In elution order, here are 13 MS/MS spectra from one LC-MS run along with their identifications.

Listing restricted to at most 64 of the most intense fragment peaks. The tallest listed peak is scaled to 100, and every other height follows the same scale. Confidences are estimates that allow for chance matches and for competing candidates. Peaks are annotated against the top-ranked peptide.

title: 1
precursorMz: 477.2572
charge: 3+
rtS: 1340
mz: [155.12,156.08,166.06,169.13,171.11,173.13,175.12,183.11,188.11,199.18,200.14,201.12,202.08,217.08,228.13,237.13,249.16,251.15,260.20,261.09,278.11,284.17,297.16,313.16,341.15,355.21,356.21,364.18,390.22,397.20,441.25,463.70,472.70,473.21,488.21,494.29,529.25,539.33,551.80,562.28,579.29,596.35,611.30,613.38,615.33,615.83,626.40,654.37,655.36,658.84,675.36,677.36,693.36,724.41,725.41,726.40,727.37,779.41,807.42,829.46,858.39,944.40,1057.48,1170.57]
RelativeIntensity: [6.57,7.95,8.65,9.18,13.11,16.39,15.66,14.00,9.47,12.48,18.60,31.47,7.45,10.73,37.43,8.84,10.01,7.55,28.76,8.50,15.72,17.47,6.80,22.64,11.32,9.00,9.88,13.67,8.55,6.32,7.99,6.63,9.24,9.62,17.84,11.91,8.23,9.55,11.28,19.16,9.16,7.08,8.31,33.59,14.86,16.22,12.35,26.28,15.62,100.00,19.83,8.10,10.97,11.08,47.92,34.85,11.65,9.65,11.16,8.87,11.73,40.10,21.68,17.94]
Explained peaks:
  260.20 y(2) +IK
  829.46 y(7)
  615.33 y(10)^2 +ERD
  658.84 y(11)^2 +S
  201.12 b(2) +IS
  1057.48 b(9)
  529.25 b(9)^2
  1170.57 b(10) +I
  183.11 b(2)-H2O
  173.13 a(2)
  488.21 int SERD
  615.83 y(10)^2+i
Candidate: ISERDPTEEIIK (fairly confident)

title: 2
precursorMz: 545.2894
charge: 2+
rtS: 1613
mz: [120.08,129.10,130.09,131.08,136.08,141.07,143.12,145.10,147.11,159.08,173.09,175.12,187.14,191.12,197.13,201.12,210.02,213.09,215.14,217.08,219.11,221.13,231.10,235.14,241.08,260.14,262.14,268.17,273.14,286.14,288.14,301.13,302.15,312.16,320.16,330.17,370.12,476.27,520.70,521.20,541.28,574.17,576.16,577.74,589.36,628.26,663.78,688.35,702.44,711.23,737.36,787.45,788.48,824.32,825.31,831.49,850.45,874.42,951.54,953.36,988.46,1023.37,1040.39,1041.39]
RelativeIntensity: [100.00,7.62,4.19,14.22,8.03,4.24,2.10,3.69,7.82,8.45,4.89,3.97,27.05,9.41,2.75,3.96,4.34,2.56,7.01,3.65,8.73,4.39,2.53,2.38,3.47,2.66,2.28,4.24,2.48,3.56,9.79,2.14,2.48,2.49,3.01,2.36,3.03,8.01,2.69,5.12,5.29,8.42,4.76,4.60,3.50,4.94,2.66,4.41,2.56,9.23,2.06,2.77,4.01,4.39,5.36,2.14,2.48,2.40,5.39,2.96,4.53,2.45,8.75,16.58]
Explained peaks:
  147.11 y(1) +K
  476.27 y(4) +SLE
  589.36 y(5) +I
  702.44 y(6) +L
  831.49 y(7) +E
  129.10 y(1)-H2O
  130.09 y(1)-NH3
  241.08 b(2)-H2O
  370.12 b(3)-H2O
  231.10 a(2)
Candidate: EEELISLEK (fairly confident)

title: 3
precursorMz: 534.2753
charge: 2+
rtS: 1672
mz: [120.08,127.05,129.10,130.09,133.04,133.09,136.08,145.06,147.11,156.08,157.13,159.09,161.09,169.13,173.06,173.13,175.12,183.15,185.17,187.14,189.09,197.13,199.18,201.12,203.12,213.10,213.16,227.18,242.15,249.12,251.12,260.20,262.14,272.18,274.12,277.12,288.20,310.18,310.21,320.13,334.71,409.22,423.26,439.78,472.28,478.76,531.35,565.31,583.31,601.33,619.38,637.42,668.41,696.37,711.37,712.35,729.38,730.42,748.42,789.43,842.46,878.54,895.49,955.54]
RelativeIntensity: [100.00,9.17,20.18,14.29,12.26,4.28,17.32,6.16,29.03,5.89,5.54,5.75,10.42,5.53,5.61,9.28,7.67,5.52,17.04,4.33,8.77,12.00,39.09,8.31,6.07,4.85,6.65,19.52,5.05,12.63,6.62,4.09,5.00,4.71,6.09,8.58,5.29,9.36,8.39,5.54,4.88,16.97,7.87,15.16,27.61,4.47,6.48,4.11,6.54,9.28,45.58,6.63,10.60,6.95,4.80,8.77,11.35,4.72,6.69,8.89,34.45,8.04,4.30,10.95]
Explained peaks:
  147.11 y(1) +K
  310.18 y(2) +Y
  423.26 y(3) +L
  619.38 y(5) +PV
  748.42 y(6) +E
  895.49 y(7) +F
  173.06 b(2) +GD
  320.13 b(3) +F
  129.10 y(1)-H2O
  130.09 y(1)-NH3
  730.42 y(6)-H2O
  145.06 a(2)
  310.21 int PVL
  120.08 imm F
  136.08 imm Y
Candidate: GDFEPVLYK (confident)

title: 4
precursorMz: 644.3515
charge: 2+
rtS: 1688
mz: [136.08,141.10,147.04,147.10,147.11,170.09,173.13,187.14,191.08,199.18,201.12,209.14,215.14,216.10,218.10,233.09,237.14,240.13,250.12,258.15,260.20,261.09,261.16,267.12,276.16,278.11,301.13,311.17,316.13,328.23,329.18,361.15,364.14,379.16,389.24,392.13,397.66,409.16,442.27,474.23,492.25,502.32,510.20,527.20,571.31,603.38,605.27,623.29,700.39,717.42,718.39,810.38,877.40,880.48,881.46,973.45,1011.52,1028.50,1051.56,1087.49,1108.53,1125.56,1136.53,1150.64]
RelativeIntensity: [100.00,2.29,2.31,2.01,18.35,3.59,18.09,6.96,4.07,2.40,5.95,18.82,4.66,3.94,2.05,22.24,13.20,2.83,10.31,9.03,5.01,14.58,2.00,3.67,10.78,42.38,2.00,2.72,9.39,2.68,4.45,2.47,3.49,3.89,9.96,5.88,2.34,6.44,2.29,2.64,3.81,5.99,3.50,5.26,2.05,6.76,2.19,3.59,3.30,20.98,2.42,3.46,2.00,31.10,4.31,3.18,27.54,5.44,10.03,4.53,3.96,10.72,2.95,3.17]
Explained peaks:
  147.11 y(1) +K
  260.20 y(2) +I
  718.39 y(6)
  881.46 y(7) +Y
  1051.56 y(9) +GI
  1150.64 y(10) +V
  237.14 b(2) +HV
  1028.50 b(9)
  571.31 b(10)^2 +I
  700.39 y(6)-H2O
  209.14 a(2)
  136.08 imm Y
Candidate: HVGIYTIEDIK (confident)

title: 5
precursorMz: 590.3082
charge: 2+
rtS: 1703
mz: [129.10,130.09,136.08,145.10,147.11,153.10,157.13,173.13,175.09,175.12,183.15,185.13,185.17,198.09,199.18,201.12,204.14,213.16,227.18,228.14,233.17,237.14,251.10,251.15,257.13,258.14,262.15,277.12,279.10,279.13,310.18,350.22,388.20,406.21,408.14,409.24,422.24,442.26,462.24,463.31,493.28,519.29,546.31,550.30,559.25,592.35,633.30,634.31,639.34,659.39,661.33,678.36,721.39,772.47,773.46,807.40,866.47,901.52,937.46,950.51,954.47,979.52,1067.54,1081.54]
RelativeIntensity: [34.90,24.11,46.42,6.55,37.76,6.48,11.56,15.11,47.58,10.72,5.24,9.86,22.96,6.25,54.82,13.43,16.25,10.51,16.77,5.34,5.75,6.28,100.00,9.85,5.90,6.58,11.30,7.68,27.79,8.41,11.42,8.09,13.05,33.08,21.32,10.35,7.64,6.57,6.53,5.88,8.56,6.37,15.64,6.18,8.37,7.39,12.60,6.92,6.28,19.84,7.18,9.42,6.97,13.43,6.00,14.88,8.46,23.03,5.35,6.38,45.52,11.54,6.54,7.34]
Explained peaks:
  147.11 y(1) +K
  310.18 y(2) +Y
  409.24 y(3) +V
  546.31 y(4) +H
  659.39 y(5) +L
  772.47 y(6) +L
  901.52 y(7) +E
  279.10 b(2) +DY
  408.14 b(3) +E
  634.31 b(5) +LL
  129.10 y(1)-H2O
  130.09 y(1)-NH3
  442.26 y(7)-H2O^2
  251.10 a(2)
  350.22 int LHV
  463.31 int LLHV
  493.28 int ELLH
  136.08 imm Y
Candidate: DYELLHVYK (confident)
Another precursor seems to contribute: LIFEQQFQK, charge 2, m/z 590.82; its peaks: b(2) 227.18, y(3) 422.24, y(4) 550.30, y(5) 678.36, y(6) 807.40, y(7) 954.47

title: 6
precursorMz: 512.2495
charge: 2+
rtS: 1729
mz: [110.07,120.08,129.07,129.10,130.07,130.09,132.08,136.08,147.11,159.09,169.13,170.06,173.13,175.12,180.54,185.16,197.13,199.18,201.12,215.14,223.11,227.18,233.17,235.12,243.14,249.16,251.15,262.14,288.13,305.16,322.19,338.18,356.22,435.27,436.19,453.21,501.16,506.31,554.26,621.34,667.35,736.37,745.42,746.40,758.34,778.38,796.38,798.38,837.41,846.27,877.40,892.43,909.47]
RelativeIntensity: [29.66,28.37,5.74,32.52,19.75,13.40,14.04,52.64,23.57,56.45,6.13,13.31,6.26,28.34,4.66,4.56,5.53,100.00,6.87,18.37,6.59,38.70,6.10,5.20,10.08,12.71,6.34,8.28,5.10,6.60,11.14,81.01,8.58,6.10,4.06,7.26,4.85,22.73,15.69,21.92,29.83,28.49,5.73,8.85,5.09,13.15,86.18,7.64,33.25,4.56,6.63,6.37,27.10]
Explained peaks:
  175.12 y(1) +R
  322.19 y(2) +F
  435.27 y(3) +I
  506.31 y(4) +A
  621.34 y(5) +D
  736.37 y(6) +D
  837.41 y(7) +T
  288.13 b(2) +WT
  305.16 y(2)-NH3
  120.08 imm F
  159.09 imm W
Candidate: WTDDAIFR (confident)
Another precursor seems to contribute: LLELTDYR, charge 2, m/z 511.78; its peaks: b(2) 227.18, y(2) 338.18, b(3) 356.22, y(4) 554.26, y(5) 667.35, y(6) 796.38, y(7) 909.47

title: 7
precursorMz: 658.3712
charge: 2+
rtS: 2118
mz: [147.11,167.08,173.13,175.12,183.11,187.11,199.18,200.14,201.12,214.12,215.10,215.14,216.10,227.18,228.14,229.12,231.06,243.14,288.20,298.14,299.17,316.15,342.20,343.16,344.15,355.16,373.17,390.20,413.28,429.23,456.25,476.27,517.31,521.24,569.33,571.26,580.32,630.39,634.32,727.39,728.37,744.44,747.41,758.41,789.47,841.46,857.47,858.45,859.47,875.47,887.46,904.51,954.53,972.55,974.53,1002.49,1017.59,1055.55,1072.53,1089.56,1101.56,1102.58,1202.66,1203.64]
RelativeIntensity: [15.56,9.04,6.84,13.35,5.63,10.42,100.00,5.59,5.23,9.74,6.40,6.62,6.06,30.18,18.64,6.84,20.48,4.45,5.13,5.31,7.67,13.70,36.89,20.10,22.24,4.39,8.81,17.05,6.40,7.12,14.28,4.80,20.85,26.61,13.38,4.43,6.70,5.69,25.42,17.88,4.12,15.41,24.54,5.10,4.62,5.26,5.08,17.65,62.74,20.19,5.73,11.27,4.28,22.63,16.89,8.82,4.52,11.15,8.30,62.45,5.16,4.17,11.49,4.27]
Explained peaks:
  147.11 y(1) +K
  390.20 y(3) +NE
  521.24 y(4) +M
  634.32 y(5) +L
  747.41 y(6) +I
  875.47 y(7) +Q
  974.53 y(8) +V
  1089.56 y(9) +D
  1202.66 y(10) +I
  227.18 b(2) +II
  342.20 b(3) +D
  569.33 b(5) +VQ
  373.17 y(3)-NH3
  429.23 y(7)-H2O^2
  1072.53 y(9)-NH3
  199.18 a(2)
  187.11 int DV-CO
  200.14 int VQ-CO
  201.12 int ID-CO
  215.10 int DV
  228.14 int VQ
  229.12 int ID
  343.16 int DVQ
  456.25 int IDVQ
Candidate: IIDVQILMNEK (confident)

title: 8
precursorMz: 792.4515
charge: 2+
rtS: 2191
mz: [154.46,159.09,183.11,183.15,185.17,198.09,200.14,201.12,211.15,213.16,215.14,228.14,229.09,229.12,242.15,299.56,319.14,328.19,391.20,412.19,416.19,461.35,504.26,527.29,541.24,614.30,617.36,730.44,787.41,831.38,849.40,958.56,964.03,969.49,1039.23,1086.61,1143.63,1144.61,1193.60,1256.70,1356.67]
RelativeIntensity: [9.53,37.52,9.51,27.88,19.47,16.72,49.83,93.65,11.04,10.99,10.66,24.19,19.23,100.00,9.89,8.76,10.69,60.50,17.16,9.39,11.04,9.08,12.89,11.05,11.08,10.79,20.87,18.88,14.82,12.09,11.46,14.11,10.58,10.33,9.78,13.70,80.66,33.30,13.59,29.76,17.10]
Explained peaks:
  504.26 y(4)
  617.36 y(5) +I
  730.44 y(6) +I
  958.56 y(8) +EV
  1086.61 y(9) +Q
  1143.63 y(10) +G
  1256.70 y(11) +I
  229.12 b(2) +DI
  328.19 b(3) +V
  201.12 a(2)
  185.17 int IV-CO
  213.16 int IV
Candidate: DIVIGQEVIIEEVK (confident)

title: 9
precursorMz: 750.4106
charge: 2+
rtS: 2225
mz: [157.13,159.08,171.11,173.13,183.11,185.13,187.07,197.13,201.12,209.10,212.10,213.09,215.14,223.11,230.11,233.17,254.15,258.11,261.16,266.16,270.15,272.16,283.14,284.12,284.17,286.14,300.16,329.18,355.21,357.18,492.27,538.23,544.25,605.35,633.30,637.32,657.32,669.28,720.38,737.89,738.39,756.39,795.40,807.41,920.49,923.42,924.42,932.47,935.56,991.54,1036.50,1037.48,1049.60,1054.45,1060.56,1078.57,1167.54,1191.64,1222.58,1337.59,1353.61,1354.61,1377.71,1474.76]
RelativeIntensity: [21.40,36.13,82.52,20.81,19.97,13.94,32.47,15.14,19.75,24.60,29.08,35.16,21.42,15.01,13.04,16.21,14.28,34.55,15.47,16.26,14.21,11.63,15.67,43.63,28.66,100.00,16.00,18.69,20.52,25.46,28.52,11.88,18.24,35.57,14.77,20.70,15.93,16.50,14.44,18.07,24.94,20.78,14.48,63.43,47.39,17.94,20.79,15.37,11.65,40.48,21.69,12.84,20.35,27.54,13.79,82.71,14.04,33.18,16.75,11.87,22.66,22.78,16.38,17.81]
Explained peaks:
  935.56 y(8)
  1049.60 y(9) +N
  201.12 b(2) +LS
  183.11 b(2)-H2O
  270.15 b(3)-H2O
  173.13 a(2)
Candidate: LSSYNNLFLTLSK (fairly confident)

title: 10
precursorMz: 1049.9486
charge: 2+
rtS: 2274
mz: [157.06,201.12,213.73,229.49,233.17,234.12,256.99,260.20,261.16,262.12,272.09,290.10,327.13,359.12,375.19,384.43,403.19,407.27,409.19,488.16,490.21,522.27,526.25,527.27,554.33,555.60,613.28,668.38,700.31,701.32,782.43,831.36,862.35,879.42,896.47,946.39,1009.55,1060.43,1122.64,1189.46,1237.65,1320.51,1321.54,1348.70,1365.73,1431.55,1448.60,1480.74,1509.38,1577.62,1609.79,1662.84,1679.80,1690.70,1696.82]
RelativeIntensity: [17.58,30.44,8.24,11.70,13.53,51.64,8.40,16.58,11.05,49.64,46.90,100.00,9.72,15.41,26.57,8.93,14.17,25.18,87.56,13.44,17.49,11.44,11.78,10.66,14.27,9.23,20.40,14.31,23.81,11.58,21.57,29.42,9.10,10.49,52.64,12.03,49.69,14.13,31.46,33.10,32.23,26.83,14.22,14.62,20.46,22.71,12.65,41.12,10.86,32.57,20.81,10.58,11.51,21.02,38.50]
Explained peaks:
  526.25 y(4)
  613.28 y(5) +S
  700.31 y(6) +S
  831.36 y(7) +M
  946.39 y(8) +D
  1060.43 y(9) +N
  1189.46 y(10) +E
  1320.51 y(11) +M
  1577.62 y(13) +EQ
  1690.70 y(14) +L
  262.12 b(2) +NF
  409.19 b(3) +F
  522.27 b(4) +L
  1431.55 y(12)-NH3
  234.12 a(2)
  359.12 int END
Candidate: NFFLEQMENDMSSTYDK (confident)

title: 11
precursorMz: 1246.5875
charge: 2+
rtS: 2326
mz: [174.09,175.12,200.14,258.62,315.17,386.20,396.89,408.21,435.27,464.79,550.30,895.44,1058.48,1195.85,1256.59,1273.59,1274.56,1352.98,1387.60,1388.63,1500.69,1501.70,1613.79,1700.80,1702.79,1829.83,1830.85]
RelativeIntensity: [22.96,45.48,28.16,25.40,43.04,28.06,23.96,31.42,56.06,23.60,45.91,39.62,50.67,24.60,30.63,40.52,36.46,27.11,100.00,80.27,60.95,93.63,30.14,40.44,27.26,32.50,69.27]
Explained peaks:
  175.12 y(1) +R
  435.27 y(3) +FI
  550.30 y(4) +D
  1058.48 y(8)
  1273.59 y(10) +NT
  1387.60 y(11) +N
  1500.69 y(12) +L
  1613.79 y(13) +L
  1700.80 y(14) +S
  1829.83 y(15) +E
  315.17 b(3) +NSL
  386.20 b(4) +A
  174.09 a(2)
  1501.70 y(12)+i
  1830.85 y(15)+i
Candidate: NSLANYESLLNNTYTEDDFIR (confident)

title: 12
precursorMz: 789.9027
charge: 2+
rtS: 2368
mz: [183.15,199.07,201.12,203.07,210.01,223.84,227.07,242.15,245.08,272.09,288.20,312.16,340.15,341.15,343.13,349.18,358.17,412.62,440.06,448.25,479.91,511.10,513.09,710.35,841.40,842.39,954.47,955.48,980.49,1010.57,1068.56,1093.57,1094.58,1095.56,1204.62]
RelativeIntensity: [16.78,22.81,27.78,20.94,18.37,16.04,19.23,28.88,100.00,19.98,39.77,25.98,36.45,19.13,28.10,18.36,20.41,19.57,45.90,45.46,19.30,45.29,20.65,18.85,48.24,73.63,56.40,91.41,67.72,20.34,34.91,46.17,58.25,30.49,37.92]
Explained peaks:
  980.49 y(8)
  1093.57 y(9) +I
  245.08 b(2) +ED
  358.17 b(3) +I
  1204.62 y(10)-NH3
  227.07 b(2)-H2O
  340.15 b(3)-H2O
  1094.58 y(9)+i
Candidate: EDIQIDEFTDLIK (fairly confident)

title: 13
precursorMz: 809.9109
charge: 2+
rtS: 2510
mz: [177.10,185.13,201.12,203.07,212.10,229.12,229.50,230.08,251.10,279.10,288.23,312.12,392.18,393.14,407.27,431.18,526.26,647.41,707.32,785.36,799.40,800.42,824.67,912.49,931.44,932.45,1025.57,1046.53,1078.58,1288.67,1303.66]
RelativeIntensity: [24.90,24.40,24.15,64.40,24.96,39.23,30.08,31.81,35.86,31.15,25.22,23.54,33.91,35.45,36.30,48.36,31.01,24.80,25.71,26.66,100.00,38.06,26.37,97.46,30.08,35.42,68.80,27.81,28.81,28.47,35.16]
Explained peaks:
  407.27 y(3) +FIK
  799.40 y(6) +DNY
  912.49 y(7) +I
  1025.57 y(8) +L
  1303.66 y(10) +DY
  203.07 b(2) +SD
  431.18 b(4) +ID
  707.32 b(6) +YL
  201.12 int DI-CO
  229.12 int DI
  230.08 int DN
  251.10 int DY-CO
  279.10 int DY
  392.18 int IDY
  393.14 int DNY
Candidate: SDIDYLIDNYFIK (fairly confident)

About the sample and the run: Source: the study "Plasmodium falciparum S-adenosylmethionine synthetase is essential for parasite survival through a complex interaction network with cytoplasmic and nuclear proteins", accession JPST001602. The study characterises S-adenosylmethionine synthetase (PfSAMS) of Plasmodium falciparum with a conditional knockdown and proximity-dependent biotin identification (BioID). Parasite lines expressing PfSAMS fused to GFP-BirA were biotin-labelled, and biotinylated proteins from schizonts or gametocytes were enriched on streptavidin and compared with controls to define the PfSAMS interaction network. Sample details: organism: Plasmodium falciparum; strain: NF54; extract: streptavidin pull-down of biotinylated proteins; method: nanoLC-MS/MS Orbitrap Exploris 480 DDA positive mode. Proteolysis was carried out with trypsin. Ion dissociation was performed by HCD.